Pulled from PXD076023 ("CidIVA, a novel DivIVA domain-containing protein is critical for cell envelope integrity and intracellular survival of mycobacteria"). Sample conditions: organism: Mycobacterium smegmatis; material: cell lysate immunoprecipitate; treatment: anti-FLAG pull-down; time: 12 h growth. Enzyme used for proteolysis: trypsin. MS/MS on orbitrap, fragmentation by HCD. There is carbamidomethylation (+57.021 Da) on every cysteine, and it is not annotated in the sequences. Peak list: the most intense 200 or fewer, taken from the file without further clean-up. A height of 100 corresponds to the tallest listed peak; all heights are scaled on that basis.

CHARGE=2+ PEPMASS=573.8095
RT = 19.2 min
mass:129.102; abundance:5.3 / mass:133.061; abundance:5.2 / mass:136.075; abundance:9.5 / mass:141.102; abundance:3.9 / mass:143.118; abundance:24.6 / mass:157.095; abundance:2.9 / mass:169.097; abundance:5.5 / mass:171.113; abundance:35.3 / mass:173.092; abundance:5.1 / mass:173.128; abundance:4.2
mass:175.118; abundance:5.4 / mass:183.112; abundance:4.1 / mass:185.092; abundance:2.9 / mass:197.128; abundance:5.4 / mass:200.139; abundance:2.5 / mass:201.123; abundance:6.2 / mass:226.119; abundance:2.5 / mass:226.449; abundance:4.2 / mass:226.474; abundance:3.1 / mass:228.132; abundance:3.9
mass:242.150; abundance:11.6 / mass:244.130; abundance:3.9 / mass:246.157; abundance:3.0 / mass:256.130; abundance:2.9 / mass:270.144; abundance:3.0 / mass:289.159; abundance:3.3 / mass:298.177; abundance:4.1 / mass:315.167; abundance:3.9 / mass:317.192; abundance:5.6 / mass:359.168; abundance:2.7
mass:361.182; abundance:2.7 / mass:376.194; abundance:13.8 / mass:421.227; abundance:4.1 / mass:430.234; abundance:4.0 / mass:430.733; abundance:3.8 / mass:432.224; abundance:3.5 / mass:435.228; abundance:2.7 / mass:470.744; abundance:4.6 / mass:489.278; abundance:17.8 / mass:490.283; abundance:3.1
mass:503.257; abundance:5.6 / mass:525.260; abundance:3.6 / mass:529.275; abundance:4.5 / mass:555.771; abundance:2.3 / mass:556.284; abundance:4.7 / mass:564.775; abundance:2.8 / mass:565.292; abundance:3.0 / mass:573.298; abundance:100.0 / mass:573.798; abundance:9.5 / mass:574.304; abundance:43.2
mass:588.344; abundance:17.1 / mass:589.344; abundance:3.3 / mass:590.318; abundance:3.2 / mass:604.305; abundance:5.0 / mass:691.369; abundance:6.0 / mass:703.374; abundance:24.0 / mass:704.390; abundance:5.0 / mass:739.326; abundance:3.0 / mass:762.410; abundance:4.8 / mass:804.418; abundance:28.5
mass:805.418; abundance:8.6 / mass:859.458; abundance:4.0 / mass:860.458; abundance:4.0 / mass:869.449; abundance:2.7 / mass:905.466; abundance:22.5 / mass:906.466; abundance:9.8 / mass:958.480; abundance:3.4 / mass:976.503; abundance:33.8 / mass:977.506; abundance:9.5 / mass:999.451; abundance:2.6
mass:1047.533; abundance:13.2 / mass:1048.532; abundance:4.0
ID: VAATTDVISGGR (very high)
Mods: none; Theoretical neutral mass: 1145.6041 Da; Precursor error: +0.3 ppm; Backbone bonds with an ion: 10 of 11; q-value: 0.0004; Observed mass: 1145.604 Da
Annotation: 171.113 b2, 976.503 y10, 804.418 y8, 143.118 a2, 703.374 y7, 905.466 y9, 489.278 y5, 588.344 y6, 376.194 y4, 1047.533 y11, 242.150 b3, 906.466 y9 13C, 977.506 y10 13C, 805.418 y8 13C, 201.123 internal IS, 175.118 y1, 173.092 internal AT, 173.128 internal IS-CO, 183.112 internal IS-H2O, 1048.532 y11 13C, 315.167 internal ISGG, 244.130 internal AAT, 958.480 y10-H2O, 589.344 y6 13C, 289.159 y3, 490.283 y5 13C, 565.292 precursor-NH3++, 359.168 y4-NH3, 226.119 internal AAT-H2O